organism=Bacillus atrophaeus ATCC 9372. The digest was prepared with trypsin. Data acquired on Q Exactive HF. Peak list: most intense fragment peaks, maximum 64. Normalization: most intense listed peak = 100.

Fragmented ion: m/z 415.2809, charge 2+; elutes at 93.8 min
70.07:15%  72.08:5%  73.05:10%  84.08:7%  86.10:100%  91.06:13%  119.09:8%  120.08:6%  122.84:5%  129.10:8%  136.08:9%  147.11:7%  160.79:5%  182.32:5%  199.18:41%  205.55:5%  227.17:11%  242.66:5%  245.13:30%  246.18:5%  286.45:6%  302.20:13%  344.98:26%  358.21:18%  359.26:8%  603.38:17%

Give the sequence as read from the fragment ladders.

Taking the precursor at m/z 415.2809 with its charge of 2+, we get a neutral mass of 828.547 Da.

We read the y series from the C-terminus, starting from water plus a proton (19.018):
y1 147.11: +128.09 = K
y2 246.18: +99.07 = V
y3 359.26: +113.08 = L/I
y5 603.38: +244.12 = a gap that may be F + P, or L/I + M (this step gives no order)
From the end of the y ladder to the whole peptide (MH+): 226.17 = possibly L/I + L/I

Sequence with mass gaps: <226.17><244.12>LVK. L = Leu or Ile.

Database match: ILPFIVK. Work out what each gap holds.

Gap 226.17 -> IL (226.168)
Gap 244.12 -> PF (244.121)
Whole peptide: calculated 828.547 Da, measured 828.547.

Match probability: 95%
Annotation: 70.07: Imm-P | 72.08: Imm-V | 84.08: Imm-K-NH3 | 86.10: Imm-L/I | 120.08: Imm-F | 129.10: y1-H2O | 147.11: y1 | 199.18: a2 | 227.17: b2 | 245.13: internal PF | 246.18: y2 | 302.20: y5^2 | 358.21: internal LPF | 359.26: y3 | 603.38: y5